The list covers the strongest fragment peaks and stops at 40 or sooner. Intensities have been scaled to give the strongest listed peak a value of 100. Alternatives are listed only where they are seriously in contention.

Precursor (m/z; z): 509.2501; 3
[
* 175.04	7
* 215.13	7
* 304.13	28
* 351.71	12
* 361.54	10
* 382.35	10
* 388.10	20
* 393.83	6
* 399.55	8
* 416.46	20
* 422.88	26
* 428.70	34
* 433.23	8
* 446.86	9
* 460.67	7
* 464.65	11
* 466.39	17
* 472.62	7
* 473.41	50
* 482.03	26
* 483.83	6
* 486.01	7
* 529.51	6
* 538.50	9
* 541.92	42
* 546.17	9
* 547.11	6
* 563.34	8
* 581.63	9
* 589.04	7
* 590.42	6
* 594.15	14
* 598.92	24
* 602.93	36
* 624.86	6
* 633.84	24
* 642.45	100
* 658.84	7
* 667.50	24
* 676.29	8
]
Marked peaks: 175.04 (y1 +R) | 304.13 (y2 +E) | 433.23 (y3 +E) | 546.17 (y4 +I) | 351.71 (y5²⁺ +R) | 416.46 (y6²⁺ +E) | 473.41 (y7²⁺ +N) | 541.92 (y8²⁺ +H) | 361.54 (y8³⁺) | 598.92 (y9²⁺ +N) | 642.45 (y10²⁺ +S) | 428.70 (y10³⁺) | 466.39 (y11³⁺ +L) | 676.29 (b11²⁺) | 563.34 (b5-H2O) | 602.93 (b10-H2O²⁺) | 667.50 (b11-H2O²⁺) | 215.13 (a2)
Candidates:
  ELSNHNERIEER (prob. 99%)
Modified residues: none
Elemental formula: C61H100N22O24
Monoisotopic mass: 1524.7281 Da
Mass error: +0.3 ppm
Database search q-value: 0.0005
Residues whose order the peaks leave open: none

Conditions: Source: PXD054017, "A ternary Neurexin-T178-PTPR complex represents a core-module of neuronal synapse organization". Species listed for the study: Mus musculus and Rattus norvegicus. Recorded for this sample: material: brain membrane fraction; treatment: affinity purification with anti-NRX3; method: Orbitrap Elite, CID top10. The digest was prepared with trypsin. Fragment m/z values are accurate only to about 0.5.